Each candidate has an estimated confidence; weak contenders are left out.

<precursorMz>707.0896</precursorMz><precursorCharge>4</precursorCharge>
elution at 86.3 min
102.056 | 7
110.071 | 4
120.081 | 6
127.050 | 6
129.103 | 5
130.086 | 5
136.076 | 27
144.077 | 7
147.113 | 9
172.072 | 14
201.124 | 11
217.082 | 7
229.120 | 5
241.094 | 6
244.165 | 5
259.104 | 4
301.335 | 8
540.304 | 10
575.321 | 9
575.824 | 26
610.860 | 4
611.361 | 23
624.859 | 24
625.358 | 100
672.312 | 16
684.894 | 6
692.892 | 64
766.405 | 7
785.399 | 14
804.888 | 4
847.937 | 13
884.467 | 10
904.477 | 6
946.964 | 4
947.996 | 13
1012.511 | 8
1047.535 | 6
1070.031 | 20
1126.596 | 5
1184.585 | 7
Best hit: NGSEADIDESLYSRQLYVLGHEAMK, probability 0.99
PTMs: none
Formula: C121H189N33O43S
Error: -1.6 ppm
Intensity explained: 38%
Cleavages seen: 13 of 24
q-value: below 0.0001
Order not fixed by the main ion series: N1-G2, E4-I7, S13-L16, G20-M24
Peaks accounted for:
102.056 | 7 [Imm-E]
110.071 | 4 [Imm-H]
120.081 | 6 [none]
127.050 | 6 [none]
129.103 | 5 [y1-H2O]
130.086 | 5 [y1-NH3]
136.076 | 27 [Imm-Y]
144.077 | 7 [a2]
147.113 | 9 [y1]
172.072 | 14 [b2]
201.124 | 11 [none]
217.082 | 7 [none]
229.120 | 5 [none]
241.094 | 6 [b3-H2O]
244.165 | 5 [none]
259.104 | 4 [b3]
301.335 | 8 [none]
540.304 | 10 [none]
575.321 | 9 [none]
575.824 | 26 [none]
610.860 | 4 [none]
611.361 | 23 [none]
624.859 | 24 [none]
625.358 | 100 [none]
672.312 | 16 [y6]
684.894 | 6 [none]
692.892 | 64 [none]
766.405 | 7 [y13++]
785.399 | 14 [y7]
804.888 | 4 [none]
847.937 | 13 [y14++]
884.467 | 10 [y8]
904.477 | 6 [y15++]
946.964 | 4 [none]
947.996 | 13 [y16++]
1012.511 | 8 [y17++]
1047.535 | 6 [y9]
1070.031 | 20 [y18++]
1126.596 | 5 [none]
1184.585 | 7 [none]

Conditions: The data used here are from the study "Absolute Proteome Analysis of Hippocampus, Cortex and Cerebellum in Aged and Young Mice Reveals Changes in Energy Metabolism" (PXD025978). Sample origin: Mus musculus. Brain regions lysed in SDS; MED FASP digestion with LysC then trypsin without cysteine alkylation; LC-MS/MS on Q Exactive HF; MaxQuant analysis with total protein approach quantification. Recorded for this sample: strain: C57BL/10J; extract: SDS lysate, MED FASP LysC and trypsin digest. The enzyme used for digestion was trypsin. MS2 spectra: HCD, acquired on Q Exactive HF.